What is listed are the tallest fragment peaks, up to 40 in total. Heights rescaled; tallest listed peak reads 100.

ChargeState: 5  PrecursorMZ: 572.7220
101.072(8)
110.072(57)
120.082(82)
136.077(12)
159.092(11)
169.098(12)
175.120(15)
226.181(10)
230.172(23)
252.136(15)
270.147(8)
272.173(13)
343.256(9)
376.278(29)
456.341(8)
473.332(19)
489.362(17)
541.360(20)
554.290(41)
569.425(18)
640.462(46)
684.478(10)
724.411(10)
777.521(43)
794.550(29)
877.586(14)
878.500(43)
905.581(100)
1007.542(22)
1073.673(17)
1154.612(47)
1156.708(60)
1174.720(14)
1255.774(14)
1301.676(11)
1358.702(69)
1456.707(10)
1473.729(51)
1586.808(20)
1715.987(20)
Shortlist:
  [TMT6plex]-LLLAHQPATVLDGFFEHAELRPR (99%)
Modifications: a TMT 6/10/11-plex tag on the N-terminus; Calculated monoisotopic mass: 2858.5758 Da; Error: -0.8 ppm; Matched intensity: 82%; Cleavages seen: 18 of 22; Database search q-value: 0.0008; Precursor neutral mass: 2858.574 Da; Order taken from the database: P7-A8, H17-E19, L20-R21
Ions assigned: b6 = 905.581 | immonium F = 120.082 | y11 = 1358.702 | b9-H2O = 1156.708 | immonium H = 110.072 | y12 = 1473.729 | y9 = 1154.612 | b4 = 640.462 | y7 = 878.500 | b5 = 777.521 | intact tag = 230.172 | y8 = 1007.542 | y13 = 1586.808 | y4 = 541.360 | b3 = 569.425 | b8 = 1073.673 | internal-PAT-H2O = 252.136 | y1 = 175.120 | a6 = 877.586 | b10-H2O = 1255.774 | b9 = 1174.720 | y2 = 272.173 | internal-PA = 169.098 | y10 = 1301.676 | y6-NH3 = 724.411 | y12-NH3 = 1456.707 | b1 = 343.256 | internal-PAT = 270.147 | immonium Q = 101.072 | b2 = 456.341

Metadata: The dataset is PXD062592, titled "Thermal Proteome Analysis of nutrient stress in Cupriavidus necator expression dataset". Sample source (organism): Cupriavidus necator H16. The sample: strain: H16; material: cells. Proteolysis was carried out with trypsin. Source instrument: Q Exactive. Peaks come from MaxQuant's processed lists, in which most multiply charged fragments are given as 1+.